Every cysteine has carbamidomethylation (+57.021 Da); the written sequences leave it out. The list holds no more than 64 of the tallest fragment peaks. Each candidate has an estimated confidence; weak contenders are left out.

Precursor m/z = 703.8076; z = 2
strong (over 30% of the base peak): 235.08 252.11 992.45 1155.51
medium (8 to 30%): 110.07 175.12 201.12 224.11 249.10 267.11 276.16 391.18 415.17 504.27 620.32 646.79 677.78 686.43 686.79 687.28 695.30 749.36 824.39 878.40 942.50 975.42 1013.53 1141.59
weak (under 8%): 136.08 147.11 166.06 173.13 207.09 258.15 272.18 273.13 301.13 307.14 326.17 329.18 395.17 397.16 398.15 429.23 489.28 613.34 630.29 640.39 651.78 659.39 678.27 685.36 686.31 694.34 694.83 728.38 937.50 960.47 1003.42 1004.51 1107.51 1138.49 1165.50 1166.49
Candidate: NHYNEEMSNLR - secure
Modifications: none
Chemical formula: C57H87N19O21S
Mass error: -2.7 ppm
Intensity explained: 61%
Cleavages seen: 8 of 10
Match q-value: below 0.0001
Residues whose order the peaks leave open: S8-L10
Labelled peaks: 110.07 (H immonium), 136.08 (Y immonium), 175.12 (y1), 224.11 (a2), 235.08 (b2-NH3), 252.11 (b2), 273.13 (int(HY-CO)), 301.13 (int(HY)), 397.16 (b3-H2O), 398.15 (b3-NH3), 415.17 (b3), 489.28 (y4), 620.32 (y5), 646.79 (y10²⁺), 695.30 (precursor-NH3²⁺), 749.36 (y6), 878.40 (y7), 975.42 (y8-NH3), 992.45 (y8), 1138.49 (y9-NH3), 1155.51 (y9)

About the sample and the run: organism=Bos taurus. Recorded for this sample: strain: Holstein; material: rumen epithelium. Digestion enzyme: trypsin. MS instrument: Q Exactive HF | fragmentation: HCD.